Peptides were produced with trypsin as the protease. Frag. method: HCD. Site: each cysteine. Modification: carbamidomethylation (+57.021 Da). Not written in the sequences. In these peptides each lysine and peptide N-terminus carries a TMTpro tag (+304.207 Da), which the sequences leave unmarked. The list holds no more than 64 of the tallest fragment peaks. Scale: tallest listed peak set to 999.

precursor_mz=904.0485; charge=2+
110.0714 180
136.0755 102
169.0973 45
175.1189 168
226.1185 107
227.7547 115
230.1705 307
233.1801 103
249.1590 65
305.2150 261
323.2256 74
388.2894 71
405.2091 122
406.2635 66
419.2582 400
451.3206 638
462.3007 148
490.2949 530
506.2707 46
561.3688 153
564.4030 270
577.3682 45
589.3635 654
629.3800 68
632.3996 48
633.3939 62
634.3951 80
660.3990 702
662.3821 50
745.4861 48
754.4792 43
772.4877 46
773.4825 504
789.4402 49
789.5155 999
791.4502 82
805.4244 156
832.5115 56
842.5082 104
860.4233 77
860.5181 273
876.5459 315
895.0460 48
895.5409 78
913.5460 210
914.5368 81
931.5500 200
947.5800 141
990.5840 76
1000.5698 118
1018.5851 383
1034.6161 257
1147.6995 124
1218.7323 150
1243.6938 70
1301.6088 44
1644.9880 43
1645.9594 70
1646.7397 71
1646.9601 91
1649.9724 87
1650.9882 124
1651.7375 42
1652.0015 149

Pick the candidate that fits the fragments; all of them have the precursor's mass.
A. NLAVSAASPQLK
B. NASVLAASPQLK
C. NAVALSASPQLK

C - NAVALSASPQLK. Per candidate, the matched b and y ions number 10 for A, 11 for B and 17 for C.

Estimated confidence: almost certain, 99%
Annotated peaks:
m/z 451.3206: y1
m/z 564.4030: y2
m/z 789.5155: y4
m/z 876.5459: y5
m/z 947.5800: y6
m/z 1034.6161: y7
m/z 1147.6995: y8
m/z 1218.7323: y9
m/z 419.2582: b1
m/z 490.2949: b2
m/z 589.3635: b3
m/z 660.3990: b4
m/z 773.4825: b5
m/z 860.5181: b6
m/z 931.5500: b7
m/z 1018.5851: b8
m/z 1243.6938: b10
m/z 772.4877: y4-NH3
m/z 842.5082: b6-H2O
m/z 913.5460: b7-H2O
m/z 1000.5698: b8-H2O
m/z 462.3007: a2
m/z 561.3688: a3
m/z 745.4861: a5
m/z 990.5840: a8
m/z 895.0460: parent-H2O^2
m/z 895.5409: parent-NH3^2
m/z 226.1185: int PQ
m/z 305.2150: intact tag